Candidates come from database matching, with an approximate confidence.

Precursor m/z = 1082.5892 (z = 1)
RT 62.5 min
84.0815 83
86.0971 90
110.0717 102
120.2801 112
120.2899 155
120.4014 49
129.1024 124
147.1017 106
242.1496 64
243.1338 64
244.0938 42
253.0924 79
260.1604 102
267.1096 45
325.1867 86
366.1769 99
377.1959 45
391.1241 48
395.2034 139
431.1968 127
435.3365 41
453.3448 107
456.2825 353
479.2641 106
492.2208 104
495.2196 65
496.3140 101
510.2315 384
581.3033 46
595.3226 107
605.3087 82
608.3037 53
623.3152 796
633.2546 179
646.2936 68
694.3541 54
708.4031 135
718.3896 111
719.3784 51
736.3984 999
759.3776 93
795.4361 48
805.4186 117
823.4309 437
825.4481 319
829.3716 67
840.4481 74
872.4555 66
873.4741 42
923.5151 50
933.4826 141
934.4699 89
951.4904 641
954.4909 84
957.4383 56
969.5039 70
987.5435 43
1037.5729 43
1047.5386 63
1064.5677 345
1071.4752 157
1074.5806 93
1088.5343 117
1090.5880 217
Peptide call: KEHDILSQL (99%)
Modifications: none
Formula: C47H79N13O16
Monoisotopic mass: 1081.5768 Da
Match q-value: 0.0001
Measured neutral mass: 1081.582 Da
Order not fixed by the main ion series: none
Matched peaks: {"84.0815": "K-NH3 immonium", "86.0971": "L/I immonium", "110.0717": "H immonium", "242.1496": "y2-H2O", "253.0924": "internal-HD", "260.1604": "y2", "267.1096": "internal-EH", "366.1769": "internal-HDI", "395.2034": "b3", "479.2641": "internal-HDIL", "492.2208": "b4-H2O", "495.2196": "internal-EHDI", "510.2315": "b4", "595.3226": "a5", "605.3087": "b5-H2O", "623.3152": "b5", "708.4031": "a6", "718.3896": "b6-H2O", "719.3784": "b6-NH3", "736.3984": "b6", "795.4361": "a7", "805.4186": "b7-H2O", "823.4309": "b7", "825.4481": "y7", "933.4826": "b8-H2O", "934.4699": "b8-NH3", "951.4904": "b8", "954.4909": "y8", "1064.5677": "parent-H2O"}

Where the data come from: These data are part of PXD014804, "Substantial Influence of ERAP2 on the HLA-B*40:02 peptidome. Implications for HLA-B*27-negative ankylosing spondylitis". The sample analysed here came from Homo sapiens. Undigested sample; no protease applied. Fragmentation was carried out by HCD, with Q Exactive as the instrument.